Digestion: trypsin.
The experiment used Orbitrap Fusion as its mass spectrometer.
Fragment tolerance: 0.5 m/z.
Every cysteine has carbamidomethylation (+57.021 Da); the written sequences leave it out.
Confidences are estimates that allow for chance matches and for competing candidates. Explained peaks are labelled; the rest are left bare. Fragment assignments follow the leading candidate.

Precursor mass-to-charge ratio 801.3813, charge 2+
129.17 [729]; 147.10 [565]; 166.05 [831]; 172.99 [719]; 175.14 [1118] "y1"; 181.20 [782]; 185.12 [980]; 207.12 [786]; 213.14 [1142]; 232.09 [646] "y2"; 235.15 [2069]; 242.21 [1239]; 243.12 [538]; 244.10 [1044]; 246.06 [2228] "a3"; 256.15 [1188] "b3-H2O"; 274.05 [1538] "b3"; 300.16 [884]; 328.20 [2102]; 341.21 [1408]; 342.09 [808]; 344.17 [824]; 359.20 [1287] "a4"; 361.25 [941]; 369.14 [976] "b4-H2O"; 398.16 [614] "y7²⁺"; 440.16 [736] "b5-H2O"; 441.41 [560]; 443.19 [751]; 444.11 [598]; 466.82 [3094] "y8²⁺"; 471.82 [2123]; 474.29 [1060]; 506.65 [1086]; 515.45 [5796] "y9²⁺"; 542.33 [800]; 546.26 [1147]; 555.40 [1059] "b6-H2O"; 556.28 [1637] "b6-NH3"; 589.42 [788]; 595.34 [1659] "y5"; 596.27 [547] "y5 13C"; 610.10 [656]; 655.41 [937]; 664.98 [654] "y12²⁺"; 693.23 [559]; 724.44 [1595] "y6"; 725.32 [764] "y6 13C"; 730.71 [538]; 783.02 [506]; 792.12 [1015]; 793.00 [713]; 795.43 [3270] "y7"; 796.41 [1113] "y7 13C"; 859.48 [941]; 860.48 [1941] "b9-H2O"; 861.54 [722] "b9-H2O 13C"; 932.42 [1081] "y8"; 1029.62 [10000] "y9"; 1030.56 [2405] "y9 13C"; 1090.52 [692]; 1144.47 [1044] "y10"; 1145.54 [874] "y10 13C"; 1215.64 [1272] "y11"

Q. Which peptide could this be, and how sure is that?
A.
  ESGLADPHAESLYGR, firm, 99%

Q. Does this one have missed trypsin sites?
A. There are none.

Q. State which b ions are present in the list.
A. b3.